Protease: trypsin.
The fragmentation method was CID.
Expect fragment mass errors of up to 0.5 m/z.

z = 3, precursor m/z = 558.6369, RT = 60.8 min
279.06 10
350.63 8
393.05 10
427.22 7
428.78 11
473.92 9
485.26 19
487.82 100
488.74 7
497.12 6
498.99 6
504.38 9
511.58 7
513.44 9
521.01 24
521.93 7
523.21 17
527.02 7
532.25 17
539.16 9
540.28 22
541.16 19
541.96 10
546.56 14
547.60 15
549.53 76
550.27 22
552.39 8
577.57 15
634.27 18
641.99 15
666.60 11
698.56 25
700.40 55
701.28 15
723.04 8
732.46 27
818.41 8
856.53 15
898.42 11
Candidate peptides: {"DYLELALRPVQSGGR": "99%"}
Monoisotopic mass: 1672.8897 Da
Share of listed intensity explained: 47%
Bonds covered: 7 of 14
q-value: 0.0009
Measured neutral mass: 1672.889 Da
Residues whose order the peaks leave open: D1-Y2, E4-L5, P9-V10, Q11-R15
Annotation: 279.06 b2, 350.63 y7 2+, 428.78 y8 2+, 485.26 y9 2+, 487.82 b8 2+, 504.38 y5, 521.01 y10 2+ or b4, 634.27 b5, 641.99 y12 2+, 698.56 y13 2+, 700.40 y7, 701.28 y7 M+1, 818.41 b7, 856.53 y8